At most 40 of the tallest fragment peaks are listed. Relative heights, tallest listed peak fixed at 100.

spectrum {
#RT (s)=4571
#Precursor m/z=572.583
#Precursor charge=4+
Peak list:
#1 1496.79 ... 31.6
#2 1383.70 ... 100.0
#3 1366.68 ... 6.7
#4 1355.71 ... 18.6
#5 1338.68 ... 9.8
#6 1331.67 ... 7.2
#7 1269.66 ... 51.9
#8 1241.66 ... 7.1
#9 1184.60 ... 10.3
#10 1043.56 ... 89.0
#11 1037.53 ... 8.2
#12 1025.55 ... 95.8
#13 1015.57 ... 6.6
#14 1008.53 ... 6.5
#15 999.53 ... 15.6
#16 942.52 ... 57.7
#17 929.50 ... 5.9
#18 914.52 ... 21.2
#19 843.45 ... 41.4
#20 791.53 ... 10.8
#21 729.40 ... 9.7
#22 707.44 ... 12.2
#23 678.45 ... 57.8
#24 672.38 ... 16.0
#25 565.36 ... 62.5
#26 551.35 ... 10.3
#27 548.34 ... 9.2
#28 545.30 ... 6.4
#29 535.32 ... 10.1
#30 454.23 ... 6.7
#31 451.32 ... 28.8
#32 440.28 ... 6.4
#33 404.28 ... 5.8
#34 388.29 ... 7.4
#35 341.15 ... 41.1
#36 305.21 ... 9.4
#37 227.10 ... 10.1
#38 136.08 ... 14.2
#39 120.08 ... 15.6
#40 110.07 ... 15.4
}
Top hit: (+304.21)-MVHGNVTPENIILNK(+304.21) [very high, 99%]
Formula: C89[13C]14H173N23[15N]4O28S | Calculated monoisotopic mass: 2286.3015 Da | Intensity explained: 85% | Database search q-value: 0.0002 | Measured neutral mass: 2286.303 Da
Peaks accounted for: 110.07 immonium H; 227.10 int(PE); 305.21 intact tag; 341.15 int(PEN); 451.32 y(1)+; 454.23 int(PENI); 535.32 b(2)+; 548.34 y(2)-NH3+; 565.36 y(2)+; 672.38 b(3)+; 678.45 y(3)+; 729.40 b(4)+; 791.53 y(4)+; 843.45 b(5)+; 914.52 a(6)+; 942.52 b(6)+; 1015.57 a(7)+; 1025.55 b(7)-H2O+; 1043.56 b(7)+; 1241.66 a(9)+; 1269.66 b(9)+; 1355.71 a(10)+; 1366.68 b(10)-NH3+; 1383.70 b(10)+; 1496.79 b(11)+

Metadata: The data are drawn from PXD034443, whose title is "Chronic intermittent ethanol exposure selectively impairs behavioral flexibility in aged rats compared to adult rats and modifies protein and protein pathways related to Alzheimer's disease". In terms of species, the sample is from Rattus norvegicus. Experimental condition: material: hippocampus; time: young adult (8 weeks old at start); tmt mix: ethanol gavage and water gavage rats; fraction: 9. Digestion was done with trypsin. The peptides were measured on Q Exactive HF.